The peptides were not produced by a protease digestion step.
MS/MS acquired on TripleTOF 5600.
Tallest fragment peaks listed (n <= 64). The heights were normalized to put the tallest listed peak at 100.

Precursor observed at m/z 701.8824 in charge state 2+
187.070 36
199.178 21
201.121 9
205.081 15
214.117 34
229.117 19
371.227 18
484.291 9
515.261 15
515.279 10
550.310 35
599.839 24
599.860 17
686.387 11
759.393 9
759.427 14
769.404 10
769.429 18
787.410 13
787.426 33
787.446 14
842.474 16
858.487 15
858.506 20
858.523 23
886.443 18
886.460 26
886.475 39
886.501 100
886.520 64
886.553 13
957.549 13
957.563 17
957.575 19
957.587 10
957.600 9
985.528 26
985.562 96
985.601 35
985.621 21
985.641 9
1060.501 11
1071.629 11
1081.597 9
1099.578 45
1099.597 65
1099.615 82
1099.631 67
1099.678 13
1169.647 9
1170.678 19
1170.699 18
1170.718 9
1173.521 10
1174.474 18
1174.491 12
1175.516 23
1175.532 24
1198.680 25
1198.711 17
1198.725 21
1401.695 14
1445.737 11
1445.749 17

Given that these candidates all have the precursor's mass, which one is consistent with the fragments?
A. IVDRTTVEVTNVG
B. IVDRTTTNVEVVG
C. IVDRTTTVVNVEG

Select C (IVDRTTTVVNVEG). Ion matches (b and y): 2 for A, 3 for B and 10 for C.

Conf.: 99%
Fragment matches: 205.081 [y2]; 484.291 [b4]; 686.387 [b6]; 787.426 [b7]; 886.501 [b8]; 985.562 [b9]; 1099.615 [b10]; 550.310 [b10(2+)]; 1198.680 [b11]; 599.839 [b11(2+)]; 187.070 [y2-H2O]; 769.429 [b7-H2O]; 1081.597 [b10-H2O]; 759.427 [a7]; 858.506 [a8]; 957.575 [a9]; 1071.629 [a10]; 1170.678 [a11]